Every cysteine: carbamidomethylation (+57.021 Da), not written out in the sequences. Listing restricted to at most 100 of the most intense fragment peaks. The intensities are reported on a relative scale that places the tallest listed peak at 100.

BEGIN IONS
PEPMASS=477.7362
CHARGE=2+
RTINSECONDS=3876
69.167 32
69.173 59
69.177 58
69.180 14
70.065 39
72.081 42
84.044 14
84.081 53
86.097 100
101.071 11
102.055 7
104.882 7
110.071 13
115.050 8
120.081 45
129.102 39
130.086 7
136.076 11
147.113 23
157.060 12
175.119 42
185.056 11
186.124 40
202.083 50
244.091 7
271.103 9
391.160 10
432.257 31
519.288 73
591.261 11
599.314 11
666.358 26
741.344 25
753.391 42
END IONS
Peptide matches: {"SNSFSGVTR": 0.99}
Monoisotopic mass: 953.4567 Da
Precursor mass error: +1.2 ppm
Explained intensity: 38%
Protein match: Uncharacterized protein (C18B2.3, Q18074)
Residues: 30-38
Fragment matches:
72.081	imm V
120.081	imm F
175.119	y1
185.056	b2-NH3
202.083	b2
271.103	b3-H2O
432.257	y4
519.288	y5
666.358	y6
753.391	y7

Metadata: The sample comes from Caenorhabditis elegans. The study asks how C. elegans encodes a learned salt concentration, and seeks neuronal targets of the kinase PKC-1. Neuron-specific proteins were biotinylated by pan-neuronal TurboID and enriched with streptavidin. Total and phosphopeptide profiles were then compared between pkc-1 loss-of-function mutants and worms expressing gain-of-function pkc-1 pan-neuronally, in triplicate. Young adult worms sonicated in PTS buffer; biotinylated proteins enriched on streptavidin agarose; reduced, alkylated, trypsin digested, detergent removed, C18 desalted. Recorded for this sample: material: whole animals, neuronal proteins labelled by TurboID; genotype: pkc-1(nj3) loss of function; pan-neuronal TurboID; time: young adult; extract: streptavidin-enriched proteins, total peptides. Protease: trypsin. Mass spectrometer: Q Exactive HF. Fragmentation method: HCD.